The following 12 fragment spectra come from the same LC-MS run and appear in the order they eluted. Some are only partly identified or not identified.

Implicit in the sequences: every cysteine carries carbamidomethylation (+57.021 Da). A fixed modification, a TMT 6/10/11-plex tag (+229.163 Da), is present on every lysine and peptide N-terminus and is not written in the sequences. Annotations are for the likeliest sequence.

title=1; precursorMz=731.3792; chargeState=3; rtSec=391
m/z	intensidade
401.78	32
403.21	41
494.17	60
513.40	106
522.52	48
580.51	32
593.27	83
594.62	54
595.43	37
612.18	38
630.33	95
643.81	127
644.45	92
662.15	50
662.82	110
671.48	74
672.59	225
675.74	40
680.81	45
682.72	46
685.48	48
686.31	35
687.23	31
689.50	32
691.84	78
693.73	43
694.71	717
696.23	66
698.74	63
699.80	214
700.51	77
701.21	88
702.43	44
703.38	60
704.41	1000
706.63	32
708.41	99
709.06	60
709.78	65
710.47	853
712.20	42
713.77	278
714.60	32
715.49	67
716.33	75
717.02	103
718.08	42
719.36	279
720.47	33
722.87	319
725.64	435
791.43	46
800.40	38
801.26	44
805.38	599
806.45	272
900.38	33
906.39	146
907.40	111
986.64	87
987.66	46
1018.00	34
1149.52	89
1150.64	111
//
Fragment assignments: 593.27 = y3 +CGK, 708.41 = y4 +D, 805.38 = y5 +P, 906.39 = y6 +T, 986.64 = b7, 1149.52 = b8 +Y, 643.81 = b9²⁺ +H, 694.71 = b10²⁺ +T, 513.40 = y7-H2O²⁺, 630.33 = y9-H2O²⁺, 725.64 = precursor-H2O³⁺, 806.45 = y5 13C, 987.66 = b7 13C
Top hit: LM[Oxidation]SQPLAYHTPDCGK
Reliability: 90%
Other candidates: LMSQP[Oxidation]LAYHTPDCGK [5%]
Mods: oxidation on M2
Molecular formula: C90[13C]8H156N22[15N]2O28S2
Calculated mass: 2191.1171 Da
Error: -0.6 ppm
Peptide ends: one end was not made by the enzyme

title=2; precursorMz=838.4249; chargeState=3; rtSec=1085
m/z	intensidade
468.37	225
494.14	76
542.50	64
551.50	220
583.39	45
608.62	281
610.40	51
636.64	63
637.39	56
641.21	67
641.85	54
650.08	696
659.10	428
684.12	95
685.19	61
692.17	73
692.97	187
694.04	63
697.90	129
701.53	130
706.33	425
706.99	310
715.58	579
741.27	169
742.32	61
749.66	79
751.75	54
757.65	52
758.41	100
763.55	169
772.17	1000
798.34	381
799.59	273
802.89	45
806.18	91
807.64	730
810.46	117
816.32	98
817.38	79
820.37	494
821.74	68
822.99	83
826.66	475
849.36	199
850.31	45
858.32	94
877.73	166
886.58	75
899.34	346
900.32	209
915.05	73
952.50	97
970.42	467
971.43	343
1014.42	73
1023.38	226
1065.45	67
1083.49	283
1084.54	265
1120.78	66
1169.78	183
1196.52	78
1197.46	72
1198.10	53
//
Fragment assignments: 741.27 = y7, 798.34 = y8 +G, 899.34 = y9 +T, 970.42 = y10 +A, 1196.52 = y12 +LL, 706.33 = y14²⁺ +NT, 849.36 = b5, 551.50 = b7²⁺ +HD, 659.10 = b9²⁺ +NT, 715.58 = b10²⁺ +L, 772.17 = b11²⁺ +L, 807.64 = b12²⁺ +A, 858.32 = b13²⁺ +T, 886.58 = b14²⁺ +G, 915.05 = b15²⁺ +G, 1023.38 = b17²⁺ +TD, 1169.78 = b20²⁺ +GHV, 1065.45 = y11-H2O, 1083.49 = y11 or b7-H2O, 742.32 = y7 13C, 850.31 = b5 13C, 900.32 = y9 13C, 971.43 = y10 13C
Top hit: VVCFNHDNTLLATGGTDGHVR at M+1
Reliability: 99%
Other candidates: -
Mods: only the fixed ones
Molecular formula: C104[13C]4H171N32[15N]O34S
Calculated mass: 2511.2491 Da

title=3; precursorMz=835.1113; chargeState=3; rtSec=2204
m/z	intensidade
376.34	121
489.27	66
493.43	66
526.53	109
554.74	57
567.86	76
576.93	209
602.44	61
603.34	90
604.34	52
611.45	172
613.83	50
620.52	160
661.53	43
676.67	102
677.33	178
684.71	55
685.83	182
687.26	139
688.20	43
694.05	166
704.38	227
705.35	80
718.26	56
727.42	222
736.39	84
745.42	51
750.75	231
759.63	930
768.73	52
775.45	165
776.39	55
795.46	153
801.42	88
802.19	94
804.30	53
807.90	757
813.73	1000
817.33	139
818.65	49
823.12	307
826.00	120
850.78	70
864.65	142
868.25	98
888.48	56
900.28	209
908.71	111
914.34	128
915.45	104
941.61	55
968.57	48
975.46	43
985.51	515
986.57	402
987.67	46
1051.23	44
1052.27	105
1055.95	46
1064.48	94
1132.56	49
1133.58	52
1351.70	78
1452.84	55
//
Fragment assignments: 376.34 = y1 +K, 489.27 = y2 +L, 603.34 = y3 +N, 704.38 = y4 +T, 775.45 = y5 +A, 888.48 = y6 +L, 985.51 = y7 +P, 493.43 = y7²⁺, 1132.56 = y8 +M[Oxidation], 908.71 = y14²⁺, 687.26 = b4, 801.42 = b5 +N, 914.34 = b6 +L, 526.53 = b7²⁺ +H, 576.93 = b8²⁺ +T, 620.52 = b9²⁺ +S, 685.83 = b10²⁺ +M, 759.63 = b11²⁺ +M[Oxidation], 807.90 = b12²⁺ +P, 864.65 = b13²⁺ +L, 1064.48 = b17²⁺, 968.57 = y7-NH3, 611.45 = b9-H2O²⁺, 750.75 = b11-NH3²⁺ or b11-H2O²⁺, 688.20 = b4 13C, 705.35 = y4 13C, 776.39 = y5 13C, 986.57 = y7 13C
Top hit: ENVDNLHTSMM[Oxidation]PLATNLK at M+1
Reliability: 80%
Other candidates: ENVDNLHTSM[Oxidation]MPLATNLK at M+1 [15%]

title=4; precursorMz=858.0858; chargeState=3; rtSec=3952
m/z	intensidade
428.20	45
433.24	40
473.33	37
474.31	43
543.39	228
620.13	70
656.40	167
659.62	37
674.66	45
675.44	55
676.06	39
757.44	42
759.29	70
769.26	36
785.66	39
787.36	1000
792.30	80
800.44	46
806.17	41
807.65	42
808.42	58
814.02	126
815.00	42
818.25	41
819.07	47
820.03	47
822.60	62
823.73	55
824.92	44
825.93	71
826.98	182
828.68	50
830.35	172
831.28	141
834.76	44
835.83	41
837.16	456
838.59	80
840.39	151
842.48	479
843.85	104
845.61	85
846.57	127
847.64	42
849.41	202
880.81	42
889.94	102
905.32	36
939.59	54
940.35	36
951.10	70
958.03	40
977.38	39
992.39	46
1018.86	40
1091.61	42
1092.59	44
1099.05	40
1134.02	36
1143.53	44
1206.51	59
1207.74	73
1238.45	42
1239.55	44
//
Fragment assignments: no ion series assigned
Top hit: not identified

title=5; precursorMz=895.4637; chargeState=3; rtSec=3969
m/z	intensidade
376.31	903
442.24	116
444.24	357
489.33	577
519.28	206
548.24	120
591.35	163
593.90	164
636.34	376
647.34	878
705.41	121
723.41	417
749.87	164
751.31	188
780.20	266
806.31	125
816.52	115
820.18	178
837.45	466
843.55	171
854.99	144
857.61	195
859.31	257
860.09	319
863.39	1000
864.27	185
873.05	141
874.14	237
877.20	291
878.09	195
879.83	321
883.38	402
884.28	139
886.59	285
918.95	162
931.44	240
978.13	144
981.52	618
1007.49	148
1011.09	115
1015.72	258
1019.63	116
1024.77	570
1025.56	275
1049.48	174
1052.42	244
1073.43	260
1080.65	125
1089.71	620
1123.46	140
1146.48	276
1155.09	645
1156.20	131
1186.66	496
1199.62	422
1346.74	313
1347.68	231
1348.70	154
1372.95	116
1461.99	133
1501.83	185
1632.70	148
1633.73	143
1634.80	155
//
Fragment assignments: 376.31 = y1 +K, 489.33 = y2 +I, 636.34 = y3 +F, 723.41 = y4 +S, 837.45 = y5 +N, 1052.42 = y7 +SQ, 749.87 = y11²⁺, 806.31 = y12²⁺ +I, 1019.63 = y16²⁺, 519.28 = b3 +AAF, 647.34 = b4 +Q, 1073.43 = b8, 1186.66 = b9 +I, 593.90 = b9²⁺, 1501.83 = b12 +GEE, 751.31 = b12²⁺, 1632.70 = b13 +M, 860.09 = b14²⁺ +S, 981.52 = b16²⁺ +QN, 1024.77 = b17²⁺ +S, 1155.09 = b19²⁺ +FI, 705.41 = y4-H2O, 1089.71 = b18-H2O²⁺, 1633.73 = b13 13C
Top hit: AAFQPNSQIGEEMSQNSFIK
Reliability: 99%
Other candidates: -
Mods: only the fixed ones
Molecular formula: C112[13C]8H188N28[15N]2O37S
Calculated mass: 2683.3681 Da
Error: +0.4 ppm
Peptide ends: one end was not made by the enzyme

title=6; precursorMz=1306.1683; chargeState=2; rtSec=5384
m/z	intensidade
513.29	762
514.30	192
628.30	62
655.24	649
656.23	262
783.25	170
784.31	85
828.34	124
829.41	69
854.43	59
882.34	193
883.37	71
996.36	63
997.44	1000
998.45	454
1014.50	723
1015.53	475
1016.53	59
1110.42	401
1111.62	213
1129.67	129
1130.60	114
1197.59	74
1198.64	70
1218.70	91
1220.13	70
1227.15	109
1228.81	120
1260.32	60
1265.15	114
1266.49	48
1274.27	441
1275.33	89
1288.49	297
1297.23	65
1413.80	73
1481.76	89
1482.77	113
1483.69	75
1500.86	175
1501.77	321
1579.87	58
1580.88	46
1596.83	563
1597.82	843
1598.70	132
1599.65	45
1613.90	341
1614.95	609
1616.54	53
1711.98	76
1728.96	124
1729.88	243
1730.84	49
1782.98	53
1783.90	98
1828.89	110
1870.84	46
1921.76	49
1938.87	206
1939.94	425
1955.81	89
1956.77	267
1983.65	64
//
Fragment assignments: 513.29 = y2 +HK, 628.30 = y3 +D, 828.34 = y5 +SL, 1014.50 = y6 +W, 1129.67 = y7 +D, 1413.80 = y10 +NGL, 1500.86 = y11 +S, 1613.90 = y12 +I, 1728.96 = y13 +D, 1955.81 = y15 +QV, 655.24 = b3 +YFD, 783.25 = b4 +Q, 882.34 = b5 +V, 997.44 = b6 +D, 1110.42 = b7 +I, 1197.59 = b8 +S, 1481.76 = b11 +NGL, 1596.83 = b12 +D, 1782.98 = b13 +W, 996.36 = y6-H2O, 1482.77 = y11-H2O, 1711.98 = y13-NH3, 1938.87 = y15-NH3, 1579.87 = b12-NH3, 854.43 = a5, 514.30 = y2 13C, 656.23 = b3 13C, 784.31 = b4 13C, 829.41 = y5 13C, 883.37 = b5 13C, 998.45 = b6 13C, 1015.53 = y6 13C, 1111.62 = b7 13C, 1130.60 = y7 13C, 1198.64 = b8 13C, 1580.88 = b12-NH3 13C
Top hit: YFDQVDISNGLDWSLDHK at M+1
Reliability: 99%
Other candidates: -
Mods: only the fixed ones
Molecular formula: C113[13C]8H178N26[15N]2O36
Calculated mass: 2609.3168 Da

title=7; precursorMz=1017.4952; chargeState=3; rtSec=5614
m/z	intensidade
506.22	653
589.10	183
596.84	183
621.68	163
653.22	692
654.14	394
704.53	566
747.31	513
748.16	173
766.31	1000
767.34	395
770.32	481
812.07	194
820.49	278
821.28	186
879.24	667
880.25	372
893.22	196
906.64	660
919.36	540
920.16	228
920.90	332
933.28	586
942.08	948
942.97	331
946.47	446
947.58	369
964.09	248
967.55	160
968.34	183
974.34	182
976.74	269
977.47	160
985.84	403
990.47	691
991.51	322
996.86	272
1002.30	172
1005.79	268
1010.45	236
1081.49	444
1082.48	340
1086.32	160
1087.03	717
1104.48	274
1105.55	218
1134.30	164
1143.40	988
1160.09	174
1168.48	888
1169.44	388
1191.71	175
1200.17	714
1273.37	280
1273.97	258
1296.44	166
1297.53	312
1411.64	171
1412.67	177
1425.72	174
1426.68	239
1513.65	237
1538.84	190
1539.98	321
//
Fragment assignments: 506.22 = y4, 653.22 = y5 +M[Oxidation], 766.31 = y6 +I, 879.24 = y7 +L, 1010.45 = y8 +M, 1081.49 = y9 +A, 1168.48 = y10 +S, 1296.44 = y12 +GA, 1411.64 = y13 +D, 974.34 = y18²⁺, 747.31 = b5, 919.36 = b7 +TA, 990.47 = b8 +A, 1104.48 = b9 +N, 1191.71 = b10 +S, 1425.72 = b12 +SF, 1538.84 = b13 +L, 770.32 = b13²⁺, 820.49 = b14²⁺ +T, 906.64 = b16²⁺ +DG, 942.08 = b17²⁺ +A, 985.84 = b18²⁺ +S, 1273.37 = b23²⁺, 748.16 = b5 13C, 767.34 = y6 13C, 880.25 = y7 13C, 991.51 = b8 13C, 1082.48 = y9 13C, 1105.55 = b9 13C, 1169.44 = y10 13C, 1412.67 = y13 13C
Top hit: PYGTVTAANSSFLTDGASAMLIM[Oxidation]SEDR
Reliability: 98%
Other candidates: -
Mods: oxidation on M23
Molecular formula: C127[13C]4H209N32[15N]O46S2
Calculated mass: 3049.4575 Da
Error: +2.0 ppm

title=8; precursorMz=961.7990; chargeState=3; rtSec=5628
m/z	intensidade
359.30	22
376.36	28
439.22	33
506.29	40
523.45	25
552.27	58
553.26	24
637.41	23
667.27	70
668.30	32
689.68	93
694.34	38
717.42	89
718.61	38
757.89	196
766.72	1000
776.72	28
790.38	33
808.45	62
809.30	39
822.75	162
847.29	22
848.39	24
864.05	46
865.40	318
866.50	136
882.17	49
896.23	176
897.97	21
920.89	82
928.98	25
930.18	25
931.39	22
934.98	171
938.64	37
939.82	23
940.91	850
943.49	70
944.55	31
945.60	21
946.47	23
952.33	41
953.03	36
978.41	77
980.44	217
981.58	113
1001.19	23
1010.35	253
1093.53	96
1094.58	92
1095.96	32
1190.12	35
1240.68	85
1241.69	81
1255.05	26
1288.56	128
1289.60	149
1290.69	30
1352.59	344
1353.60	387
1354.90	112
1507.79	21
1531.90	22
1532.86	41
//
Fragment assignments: 376.36 = y1 +K, 523.45 = y2 +F, 637.41 = y3 +N, 694.34 = y4 +G, 808.45 = y5 +N, 865.40 = y6 +G, 980.44 = y7 +N[Deamidated], 1093.53 = y8 +L, 1240.68 = y9 +F, 689.68 = y10²⁺ +H, 1531.90 = y12 +PG, 766.72 = y12²⁺, 717.42 = b4, 943.49 = b6 +PE, 1352.59 = b9 +M[Oxidation]FD, 822.75 = b12²⁺ +PGH, 896.23 = b13²⁺ +F, 1010.35 = b15²⁺ +LN[Deamidated], 790.38 = y5-H2O, 848.39 = y6-NH3, 757.89 = y12-NH3²⁺ or y12-H2O²⁺, 718.61 = b4 13C, 809.30 = y5 13C, 866.50 = y6 13C, 944.55 = b6 13C, 981.58 = y7 13C, 1241.69 = y9 13C
Top hit: EFPNPEM[Oxidation]FDPGHFLN[Deamidated]GNGNFK
Reliability: 95%
Other candidates: -
Mods: oxidation on M7 and deamidation on N15
Molecular formula: C126[13C]8H189N29[15N]2O38S
Calculated mass: 2882.3740 Da
Error: +0.4 ppm

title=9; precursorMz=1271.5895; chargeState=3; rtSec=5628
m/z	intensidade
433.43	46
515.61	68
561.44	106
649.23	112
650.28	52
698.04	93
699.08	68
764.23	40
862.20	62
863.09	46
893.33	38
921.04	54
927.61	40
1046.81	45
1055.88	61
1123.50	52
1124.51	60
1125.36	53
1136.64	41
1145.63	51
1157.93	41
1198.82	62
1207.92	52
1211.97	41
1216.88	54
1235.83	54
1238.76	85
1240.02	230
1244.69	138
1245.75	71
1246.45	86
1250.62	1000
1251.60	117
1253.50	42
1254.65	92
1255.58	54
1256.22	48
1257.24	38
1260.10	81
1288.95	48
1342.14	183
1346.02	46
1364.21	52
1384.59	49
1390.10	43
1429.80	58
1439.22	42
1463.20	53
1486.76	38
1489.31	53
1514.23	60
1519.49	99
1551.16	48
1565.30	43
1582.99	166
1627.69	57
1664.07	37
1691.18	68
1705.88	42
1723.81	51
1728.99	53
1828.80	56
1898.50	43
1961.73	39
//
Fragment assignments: 433.43 = y2 +GK, 561.44 = y3 +Q, 649.23 = b4, 893.33 = b6 +PF, 1123.50 = b8 +TE, 1238.76 = b9 +D, 1705.88 = y13-NH3, 650.28 = b4 13C
Top hit: QAGYPFTEDM[Oxidation]NGFQQEGFGWMDMTVHQGK at M+2
Reliability: 40%
Other candidates: QAGYPFTEDMNGFQQEGFGWM[Oxidation]DMTVHQGK at M+2 [25%]; QAGYPFTEDMNGFQQEGFGWMDM[Oxidation]TVHQGK at M+2 [25%]; other [10%]

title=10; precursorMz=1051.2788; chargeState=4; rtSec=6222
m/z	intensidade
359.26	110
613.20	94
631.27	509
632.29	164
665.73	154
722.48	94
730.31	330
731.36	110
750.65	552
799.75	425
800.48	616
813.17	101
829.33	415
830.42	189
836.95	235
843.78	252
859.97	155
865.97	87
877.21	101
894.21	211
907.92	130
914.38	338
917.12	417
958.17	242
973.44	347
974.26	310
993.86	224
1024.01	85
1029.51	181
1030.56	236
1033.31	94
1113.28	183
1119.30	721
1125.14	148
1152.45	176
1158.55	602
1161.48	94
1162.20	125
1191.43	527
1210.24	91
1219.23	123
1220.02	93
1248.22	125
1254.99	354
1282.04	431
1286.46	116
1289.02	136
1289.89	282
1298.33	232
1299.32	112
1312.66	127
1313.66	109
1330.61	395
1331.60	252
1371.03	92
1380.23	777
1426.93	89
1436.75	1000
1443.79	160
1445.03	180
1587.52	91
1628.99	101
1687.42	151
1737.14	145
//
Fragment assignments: 359.26 = y3 +PSR, 631.27 = y7, 730.31 = y8 +V, 829.33 = y9 +V, 1029.51 = y11 +TV, 1158.55 = y12 +E, 1330.61 = y14 +N[Deamidated]G, 1443.79 = y15 +I, 722.48 = y15²⁺, 1436.75 = y28²⁺, 750.65 = b10²⁺, 799.75 = b11²⁺ +V, 917.12 = b13²⁺ +SF, 973.44 = b14²⁺ +L, 1161.48 = b17²⁺ +CSE, 1219.23 = b18²⁺ +D, 1254.99 = b19²⁺ +A, 1298.33 = b20²⁺ +S, 613.20 = y7-H2O, 1210.24 = b18-H2O²⁺, 665.73 = y14²⁺ or b8²⁺, 1312.66 = b8-NH3 or y14-H2O, 632.29 = y7 13C, 731.36 = y8 13C, 830.42 = y9 13C, 1331.60 = y14 13C
Top hit: LGKPEDCAGIVSFLCSEDASYIN[Deamidated]GETVVVGGGTPSR at M+1
Reliability: 90%
Other candidates: -
Mods: deamidation on N23
Molecular formula: C175[13C]8H292N44[15N]2O62S2
Calculated mass: 4200.0761 Da

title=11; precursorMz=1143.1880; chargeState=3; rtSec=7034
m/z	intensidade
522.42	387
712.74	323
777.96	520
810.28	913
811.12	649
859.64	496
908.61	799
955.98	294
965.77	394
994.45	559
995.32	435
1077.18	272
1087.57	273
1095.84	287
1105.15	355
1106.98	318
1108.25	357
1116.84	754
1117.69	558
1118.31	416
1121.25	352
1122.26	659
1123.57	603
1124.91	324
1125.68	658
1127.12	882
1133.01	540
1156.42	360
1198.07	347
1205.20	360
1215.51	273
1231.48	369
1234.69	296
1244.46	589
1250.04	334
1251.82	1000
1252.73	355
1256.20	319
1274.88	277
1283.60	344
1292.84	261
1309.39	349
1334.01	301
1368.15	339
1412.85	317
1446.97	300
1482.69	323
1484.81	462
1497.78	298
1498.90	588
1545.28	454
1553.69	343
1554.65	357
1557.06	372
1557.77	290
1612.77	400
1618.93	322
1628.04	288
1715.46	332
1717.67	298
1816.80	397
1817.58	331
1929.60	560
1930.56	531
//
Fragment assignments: 522.42 = y4, 810.28 = y6 +CQ, 994.45 = y8 +AL, 1123.57 = y9 +E, 1498.90 = y12 +CNT, 1554.65 = b12, 1717.67 = b13 +Y, 859.64 = b13²⁺, 1816.80 = b14 +V, 965.77 = b15²⁺ +I, 1309.39 = b21²⁺, 1553.69 = b25²⁺, 995.32 = y8 13C
Top hit: APAQEN[Deamidated]SYDCGMYVICNTEALCQSLFR
Reliability: 40%
Other candidates: APAQENSYDCGMYVICNTEALCQSLFR at M+1 [35%]; APAQ[Deamidated]ENSYDCGMYVICNTEALCQSLFR [10%]

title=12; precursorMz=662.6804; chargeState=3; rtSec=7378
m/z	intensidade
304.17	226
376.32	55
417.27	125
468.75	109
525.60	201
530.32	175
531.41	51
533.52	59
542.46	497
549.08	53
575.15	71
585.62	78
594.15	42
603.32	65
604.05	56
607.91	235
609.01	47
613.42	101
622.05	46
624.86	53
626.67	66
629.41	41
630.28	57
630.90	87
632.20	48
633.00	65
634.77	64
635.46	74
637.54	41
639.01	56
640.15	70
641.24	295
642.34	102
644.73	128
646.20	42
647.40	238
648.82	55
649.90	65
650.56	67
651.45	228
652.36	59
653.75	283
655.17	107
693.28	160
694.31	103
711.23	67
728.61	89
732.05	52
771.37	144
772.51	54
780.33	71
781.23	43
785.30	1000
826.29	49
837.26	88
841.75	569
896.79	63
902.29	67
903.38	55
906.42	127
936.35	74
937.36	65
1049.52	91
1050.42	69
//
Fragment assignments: 304.17 = y2 +ER, 417.27 = y3 +L, 530.32 = y4 +L, 771.37 = y6 +LQ, 1049.52 = y8 +M[Oxidation]M, 525.60 = y8²⁺, 603.32 = y10²⁺ +GV, 693.28 = b4, 780.33 = b5 +S, 837.26 = b6 +G, 936.35 = b7 +V, 468.75 = b7²⁺, 542.46 = b8²⁺ +M[Oxidation], 607.91 = b9²⁺ +M, 728.61 = b11²⁺ +LQ, 785.30 = b12²⁺ +L, 841.75 = b13²⁺ +L, 906.42 = b14²⁺ +E, 531.41 = y4 13C, 772.51 = y6 13C, 781.23 = b5 13C, 1050.42 = y8 13C
Top hit: MNAFSGVM[Oxidation]MLQLLER at M+1
Reliability: 95%
Other candidates: -
Mods: oxidation on M8
Molecular formula: C83[13C]4H146N21[15N]O24S3
Calculated mass: 1984.0147 Da

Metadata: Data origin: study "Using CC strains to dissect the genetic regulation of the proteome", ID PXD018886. The specimen is from Mus musculus. Liver proteomes from male and female mice of 58 Collaborative Cross inbred strains were profiled to study genetic and sex regulation of protein abundance and map protein QTLs. Samples were multiplexed in twelve TMT11plex sets with a pooled reference channel, each fractionated before LC-MS/MS. Liver lysed in urea/EPPS, reduced, alkylated, Lys-C/trypsin digested, TMT11plex labelled with pooled reference channel, basic pH reversed-phase fractionation (12 of 24 fractions), nanoLC on Accucore C18, Orbitrap Fusion Lumos SPS-MS3. Cleaved with trypsin. Instrument: Orbitrap Fusion Lumos (fragmentation by CID). Fragment m/z values are accurate only to about 0.5.